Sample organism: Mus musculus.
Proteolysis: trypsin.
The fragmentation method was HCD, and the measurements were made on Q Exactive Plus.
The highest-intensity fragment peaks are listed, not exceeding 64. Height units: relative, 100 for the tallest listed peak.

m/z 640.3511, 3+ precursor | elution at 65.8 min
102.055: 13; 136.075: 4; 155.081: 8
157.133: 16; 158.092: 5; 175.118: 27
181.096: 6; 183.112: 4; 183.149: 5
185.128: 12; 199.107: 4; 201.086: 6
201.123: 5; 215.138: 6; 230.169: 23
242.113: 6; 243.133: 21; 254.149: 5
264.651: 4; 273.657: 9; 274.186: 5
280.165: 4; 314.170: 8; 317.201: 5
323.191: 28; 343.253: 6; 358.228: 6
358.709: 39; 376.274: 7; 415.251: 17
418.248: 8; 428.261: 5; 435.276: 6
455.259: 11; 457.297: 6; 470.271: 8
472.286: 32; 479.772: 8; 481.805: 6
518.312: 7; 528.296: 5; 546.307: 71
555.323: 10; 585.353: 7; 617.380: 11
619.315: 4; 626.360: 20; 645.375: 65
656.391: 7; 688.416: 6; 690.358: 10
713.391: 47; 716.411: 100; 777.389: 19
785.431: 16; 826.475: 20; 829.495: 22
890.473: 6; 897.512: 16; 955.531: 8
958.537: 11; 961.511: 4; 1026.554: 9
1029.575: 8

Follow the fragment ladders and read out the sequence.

Precursor at m/z 640.3511 and 3+, hence neutral mass 1918.031 Da.

y ladder, read from the C-terminal end, beginning with water plus a proton (19.018):
y1 175.118: +156.100 = R
y2 274.186: +99.068 = V
y4 472.286: +198.100 = a gap (could be P + T, in either order)
y5 619.315: +147.029 = M(+15.99)
y6 690.358: +71.043 = A
y7 777.389: +87.031 = S
y8 890.473: +113.084 = L/I
y9 961.511: +71.038 = A
Whole peptide (MH+) minus the last y ion: 957.53 = unidentified residues

b ladder, read from the N-terminal end, beginning with a proton (1.007):
b1 317.201: +316.194 = S with the terminal +229.16
b2 418.248: +101.047 = T
b3 546.307: +128.059 = Q
b4 645.375: +99.068 = V
b5 716.411: +71.036 = A
b6 829.495: +113.084 = L/I
b7 958.537: +129.042 = E
b8 1029.575: +71.038 = A

Reading, N- to C-terminus: [+229.1629]-STQVALEALSAM[+15.9949]<198.100>VR (unresolved stretches are given as masses). Any L could be I.

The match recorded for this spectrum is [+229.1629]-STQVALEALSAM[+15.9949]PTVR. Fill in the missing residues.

- PT: calculated 198.100, observed 198.100
The whole peptide comes to 1918.040 Da, against 1918.031 measured.

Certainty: 0.99
Explained peaks: 175.118 [y1] | 274.186 [y2] | 472.286 [y4] | 619.315 [y5] | 690.358 [y6] | 777.389 [y7] | 890.473 [y8] | 961.511 [y9] | 317.201 [b1] | 418.248 [b2] | 546.307 [b3] | 645.375 [b4] | 716.411 [b5] | 829.495 [b6] | 958.537 [b7] | 1029.575 [b8] | 158.092 [y1-NH3] | 455.259 [y4-NH3] | 555.323 [y5-CH4SO] | 626.360 [y6-CH4SO] | 713.391 [y7-CH4SO] | 826.475 [y8-CH4SO] | 897.512 [y9-CH4SO] | 1026.554 [y10-CH4SO] | 528.296 [b3-H2O] | 518.312 [a3] | 617.380 [a4] | 688.416 [a5] | 157.133 [internal AL-CO] | 181.096 [internal PT-H2O] | 183.112 [internal LS-H2O] | 185.128 [internal AL] | 199.107 [internal PT] | 201.086 [internal EA] | 201.123 [internal LS] | 215.138 [internal LE-CO] | 243.133 [internal LE] | 314.170 [internal ALE] | 102.055 [imm(E)] | 230.169 [whole tag]